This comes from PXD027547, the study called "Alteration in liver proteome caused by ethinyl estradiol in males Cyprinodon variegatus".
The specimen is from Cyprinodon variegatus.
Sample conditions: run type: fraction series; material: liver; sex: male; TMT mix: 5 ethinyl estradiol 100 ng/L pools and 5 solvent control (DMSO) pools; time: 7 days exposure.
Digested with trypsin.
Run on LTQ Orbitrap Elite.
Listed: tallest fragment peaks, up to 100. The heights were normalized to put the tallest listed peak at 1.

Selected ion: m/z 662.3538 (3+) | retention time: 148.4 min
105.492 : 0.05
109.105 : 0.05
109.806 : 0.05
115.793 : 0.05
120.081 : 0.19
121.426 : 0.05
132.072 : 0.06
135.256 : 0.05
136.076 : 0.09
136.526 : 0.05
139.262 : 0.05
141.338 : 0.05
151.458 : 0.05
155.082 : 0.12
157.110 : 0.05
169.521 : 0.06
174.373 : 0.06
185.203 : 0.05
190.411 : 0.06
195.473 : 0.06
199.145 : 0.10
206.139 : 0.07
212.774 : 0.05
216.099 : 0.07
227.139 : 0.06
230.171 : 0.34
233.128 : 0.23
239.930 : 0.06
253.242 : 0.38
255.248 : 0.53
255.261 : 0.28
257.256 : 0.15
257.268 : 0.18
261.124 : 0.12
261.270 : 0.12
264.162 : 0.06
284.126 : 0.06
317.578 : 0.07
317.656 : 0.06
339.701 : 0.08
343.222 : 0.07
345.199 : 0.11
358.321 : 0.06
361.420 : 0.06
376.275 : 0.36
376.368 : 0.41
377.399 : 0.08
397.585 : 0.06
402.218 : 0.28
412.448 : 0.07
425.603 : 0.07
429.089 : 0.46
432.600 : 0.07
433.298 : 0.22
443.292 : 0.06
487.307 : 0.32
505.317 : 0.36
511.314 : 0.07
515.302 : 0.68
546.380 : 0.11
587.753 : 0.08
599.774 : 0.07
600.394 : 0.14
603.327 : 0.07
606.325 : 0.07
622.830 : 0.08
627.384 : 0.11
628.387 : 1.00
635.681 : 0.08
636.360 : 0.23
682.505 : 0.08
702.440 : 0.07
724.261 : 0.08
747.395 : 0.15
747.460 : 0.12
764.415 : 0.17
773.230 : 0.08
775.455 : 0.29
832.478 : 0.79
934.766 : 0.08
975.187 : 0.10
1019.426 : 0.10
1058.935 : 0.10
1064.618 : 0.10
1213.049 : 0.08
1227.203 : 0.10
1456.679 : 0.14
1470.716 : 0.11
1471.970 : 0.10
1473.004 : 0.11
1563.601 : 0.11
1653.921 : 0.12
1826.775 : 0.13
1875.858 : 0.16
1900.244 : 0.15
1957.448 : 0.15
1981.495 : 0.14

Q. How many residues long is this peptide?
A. Residue count: 13.

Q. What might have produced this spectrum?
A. [+229.1629]-DGLLFGPYEQMEK[+229.1629]
Assignment confidence: confident, 99%

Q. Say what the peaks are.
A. y1 376.275, y2 505.317, y3 636.360, y4 764.415, b1 345.199, b2 402.218, b3 515.302, b4 628.387, b5 775.455, b6 832.478, y4-NH3 747.395, a3 487.307, a4 600.394, a5 747.460, immonium F 120.081, immonium Y 136.076, cleaved tag 230.171

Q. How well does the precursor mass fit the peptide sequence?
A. Calculated m/z: 662.3533; error: +0.7 ppm.

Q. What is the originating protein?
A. Dimethylglycine dehydrogenase, mitochondrial (A0A3Q2CYX2), residues 310 to 322; number of other genes with the same peptide: 1.

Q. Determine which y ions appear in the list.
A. y1, y2, y3 and y4.

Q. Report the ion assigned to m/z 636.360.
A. The ion y3 gives the peak at m/z 636.360; it corresponds to the last 3 residues (MEK), charge 1+.